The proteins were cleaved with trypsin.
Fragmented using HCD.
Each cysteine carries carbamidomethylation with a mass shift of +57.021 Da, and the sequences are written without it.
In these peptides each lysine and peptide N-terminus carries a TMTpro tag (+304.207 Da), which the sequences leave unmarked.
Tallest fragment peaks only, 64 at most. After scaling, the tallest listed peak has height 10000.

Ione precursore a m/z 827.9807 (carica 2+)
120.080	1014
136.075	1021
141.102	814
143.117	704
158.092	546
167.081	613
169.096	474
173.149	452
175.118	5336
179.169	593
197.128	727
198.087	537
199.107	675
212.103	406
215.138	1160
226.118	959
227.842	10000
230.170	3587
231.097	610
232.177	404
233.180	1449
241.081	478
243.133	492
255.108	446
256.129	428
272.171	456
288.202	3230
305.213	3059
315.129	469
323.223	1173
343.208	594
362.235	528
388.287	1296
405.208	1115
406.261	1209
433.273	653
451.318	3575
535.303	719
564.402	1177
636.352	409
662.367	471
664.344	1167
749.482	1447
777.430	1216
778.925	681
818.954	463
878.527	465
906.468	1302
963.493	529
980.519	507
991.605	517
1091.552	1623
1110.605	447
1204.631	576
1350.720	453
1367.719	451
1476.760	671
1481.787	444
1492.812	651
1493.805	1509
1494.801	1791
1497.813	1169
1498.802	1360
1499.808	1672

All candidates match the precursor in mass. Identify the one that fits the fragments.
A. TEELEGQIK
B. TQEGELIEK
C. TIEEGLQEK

Answer: A
Ion matches (b and y): 13 for A, 3 for B and 5 for C.

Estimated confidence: very strong
Peak labels: 305.213 cleaved tag; 315.129 internal EGQ; 406.261 b1+; 451.318 y1+; 535.303 b2+; 564.402 y2+; 636.352 a3+; 664.344 b3+; 749.482 y4+; 777.430 b4+; 878.527 y5+; 906.468 b5+; 963.493 b6+; 991.605 y6+; 1091.552 b7+; 1204.631 b8+